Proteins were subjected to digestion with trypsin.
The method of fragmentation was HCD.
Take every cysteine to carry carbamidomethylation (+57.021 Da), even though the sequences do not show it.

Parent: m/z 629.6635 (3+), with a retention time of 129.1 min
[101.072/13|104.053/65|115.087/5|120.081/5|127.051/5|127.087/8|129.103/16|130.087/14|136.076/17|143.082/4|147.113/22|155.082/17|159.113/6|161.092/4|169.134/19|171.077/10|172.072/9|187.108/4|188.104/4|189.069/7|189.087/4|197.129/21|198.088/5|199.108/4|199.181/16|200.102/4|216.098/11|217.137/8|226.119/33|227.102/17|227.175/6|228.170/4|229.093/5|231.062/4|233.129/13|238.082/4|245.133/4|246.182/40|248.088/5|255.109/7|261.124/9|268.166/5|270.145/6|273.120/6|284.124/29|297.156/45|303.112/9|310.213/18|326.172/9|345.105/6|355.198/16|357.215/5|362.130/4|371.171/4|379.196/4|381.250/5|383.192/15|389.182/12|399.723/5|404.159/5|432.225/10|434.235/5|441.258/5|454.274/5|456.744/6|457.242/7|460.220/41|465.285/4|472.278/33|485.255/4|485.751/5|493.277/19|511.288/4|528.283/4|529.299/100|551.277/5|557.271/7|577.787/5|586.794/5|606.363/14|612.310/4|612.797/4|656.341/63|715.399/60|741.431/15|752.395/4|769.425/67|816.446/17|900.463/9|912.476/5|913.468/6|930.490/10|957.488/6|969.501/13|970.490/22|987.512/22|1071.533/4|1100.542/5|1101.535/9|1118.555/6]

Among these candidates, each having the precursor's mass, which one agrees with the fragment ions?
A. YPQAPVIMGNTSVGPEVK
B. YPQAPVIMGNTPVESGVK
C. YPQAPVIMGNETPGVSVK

Choose A, YPQAPVIMGNTSVGPEVK. Matched b and y ion counts: 18 for A, 16 for B and 15 for C.

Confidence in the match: 0.98
Peak identities: 147.113 is y1 | 246.182 is y2 | 472.278 is y4 | 529.299 is y5 | 715.399 is y7 | 816.446 is y8 | 930.490 is y9 | 987.512 is y10 | 1118.555 is y11 | 261.124 is b2 | 389.182 is b3 | 460.220 is b4 | 557.271 is b5 | 656.341 is b6 | 769.425 is b7 | 900.463 is b8 | 957.488 is b9 | 1071.533 is b10 | 129.103 is y1-H2O | 130.087 is y1-NH3 | 228.170 is y2-H2O | 357.215 is y3-H2O | 511.288 is y5-H2O | 399.723 is y8-H2O^2+ | 912.476 is y9-H2O | 913.468 is y9-NH3 | 456.744 is y9-H2O^2+ | 969.501 is y10-H2O | 970.490 is y10-NH3 | 485.255 is y10-H2O^2+ | 485.751 is y10-NH3^2+ | 1100.542 is y11-H2O | 1101.535 is y11-NH3 | 371.171 is b3-H2O | 752.395 is b7-NH3 | 233.129 is a2 | 432.225 is a4 | 741.431 is a7 | 127.087 is int GP-CO | 155.082 is int GP | 159.113 is int SV-CO | 161.092 is int TS-CO | 169.134 is int PV-CO | 171.077 is int TS-H2O | 172.072 is int GN | 187.108 is int SV | 188.104 is int NT-CO | 189.069 is int MG | 189.087 is int TS | 197.129 is int PV | 198.088 is int NT-H2O | 199.108 is int PE-CO | 200.102 is int QA | 216.098 is int NT | 217.137 is int IM-CO | 226.119 is int PQ | 227.102 is int PE | 245.133 is int IM | 255.109 is int GNT-H2O | 268.166 is int APV | 273.120 is int GNT | 284.124 is int GPE | 297.156 is int PQA | 303.112 is int MGN | 310.213 is int PVI | 326.172 is int PEV | 381.250 is int APVI | 383.192 is int VGPE | 404.159 is int MGNT | 493.277 is int PQAPV | 606.363 is int PQAPVI | 101.072 is imm Q | 104.053 is imm M | 136.076 is imm Y